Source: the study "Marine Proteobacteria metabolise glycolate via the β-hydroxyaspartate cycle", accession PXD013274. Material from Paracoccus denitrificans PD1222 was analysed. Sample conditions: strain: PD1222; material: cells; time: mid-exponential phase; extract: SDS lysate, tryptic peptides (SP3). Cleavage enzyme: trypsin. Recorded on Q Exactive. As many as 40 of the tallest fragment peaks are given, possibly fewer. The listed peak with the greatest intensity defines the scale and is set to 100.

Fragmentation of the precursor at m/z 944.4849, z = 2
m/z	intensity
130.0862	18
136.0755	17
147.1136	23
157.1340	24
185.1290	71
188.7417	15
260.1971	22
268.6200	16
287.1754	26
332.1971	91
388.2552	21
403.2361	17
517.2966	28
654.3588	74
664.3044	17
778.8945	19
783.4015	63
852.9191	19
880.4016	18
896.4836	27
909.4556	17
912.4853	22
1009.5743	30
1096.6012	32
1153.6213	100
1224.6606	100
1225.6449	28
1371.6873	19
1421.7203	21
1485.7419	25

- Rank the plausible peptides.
  ALFANM(+15.99)AGSLIEHEQIK (confidence 99%)

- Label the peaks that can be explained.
  130.0862 (y1-NH3), 147.1136 (y1), 157.1340 (a2), 185.1290 (b2), 260.1971 (y2), 332.1971 (b3), 388.2552 (y3), 403.2361 (b4), 517.2966 (y4), 654.3588 (y5), 664.3044 (b6), 778.8945 (y14 2+), 783.4015 (y6), 896.4836 (y7), 912.4853 (parent-CH4SO 2+), 1009.5743 (y8), 1096.6012 (y9), 1153.6213 (y10), 1224.6606 (y11), 1371.6873 (b13), 1485.7419 (y13)

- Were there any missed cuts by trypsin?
  Zero.